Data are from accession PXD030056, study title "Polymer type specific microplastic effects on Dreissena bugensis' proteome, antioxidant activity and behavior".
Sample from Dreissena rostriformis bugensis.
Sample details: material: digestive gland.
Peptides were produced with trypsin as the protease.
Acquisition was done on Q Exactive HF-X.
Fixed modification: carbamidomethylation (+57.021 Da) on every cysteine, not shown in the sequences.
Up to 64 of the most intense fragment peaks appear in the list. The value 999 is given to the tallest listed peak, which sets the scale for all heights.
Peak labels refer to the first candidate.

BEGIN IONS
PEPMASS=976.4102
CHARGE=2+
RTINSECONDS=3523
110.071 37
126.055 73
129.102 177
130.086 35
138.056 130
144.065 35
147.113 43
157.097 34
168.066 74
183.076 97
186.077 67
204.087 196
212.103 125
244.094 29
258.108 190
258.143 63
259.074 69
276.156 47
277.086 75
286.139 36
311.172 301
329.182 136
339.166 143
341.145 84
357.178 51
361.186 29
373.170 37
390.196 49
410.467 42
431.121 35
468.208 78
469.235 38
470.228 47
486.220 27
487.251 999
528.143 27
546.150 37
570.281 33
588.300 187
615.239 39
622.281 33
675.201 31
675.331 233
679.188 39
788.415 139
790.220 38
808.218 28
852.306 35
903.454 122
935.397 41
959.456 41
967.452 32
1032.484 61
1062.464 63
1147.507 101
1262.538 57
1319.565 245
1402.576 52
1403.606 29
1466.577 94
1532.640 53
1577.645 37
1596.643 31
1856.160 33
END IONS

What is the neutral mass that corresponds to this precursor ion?
1950.806 Da, found by subtracting 1.00728 from the m/z and multiplying the difference by 2.

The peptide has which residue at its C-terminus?
K, that is, lysine.

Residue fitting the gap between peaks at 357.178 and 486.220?
Delta = 129.042; match: glutamate (E) (residue mass 129.043).

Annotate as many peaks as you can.
y1 +K = 147.113; y2 +E = 276.156; y3 +N = 390.196; y4 +P = 487.251; y5 +T = 588.300; y6 +S = 675.331; y7 +L = 788.415; y9 +ED = 1032.484; y10 +D = 1147.507; y11 +D = 1262.538; y12 +G = 1319.565; b3 +EAG = 258.108; b4 +V = 357.178; b5 +E = 486.220; y1-H2O = 129.102; y1-NH3 = 130.086; y2-H2O = 258.143; y3-NH3 = 373.170; y4-H2O = 469.235; y4-NH3 = 470.228; y5-H2O = 570.281; y14-H2O = 1577.645; b2-H2O = 183.076; b4-H2O = 339.166; b5-H2O = 468.208; b6-H2O = 615.239; a4 = 329.182; internal GV = 157.097; internal PN = 212.103; internal NE = 244.094; internal EM[+15.9949]-H2O = 259.074; internal EM[+15.9949] = 277.086; internal GVE = 286.139; internal PNE = 341.145

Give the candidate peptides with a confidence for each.
EAGVEM[+15.9949]GDDEDLSTPNEK
Assignment confidence: near certain, 99%
Other possibilities: n/a

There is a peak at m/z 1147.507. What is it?
The peak at m/z 1147.507 is y10: the last 10 residues (DEDLSTPNEK), charge 1+.

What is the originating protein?
Aspartate--tRNA ligase, cytoplasmic (DPMN_074193, A0A9D3YEV3, Dreissena polymorpha), residues 382 to 399.

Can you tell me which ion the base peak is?
The ion observed at m/z 487.251 is y4. It represents the last 4 residues (PNEK), charge 1+.

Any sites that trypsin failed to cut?
The peptide contains none.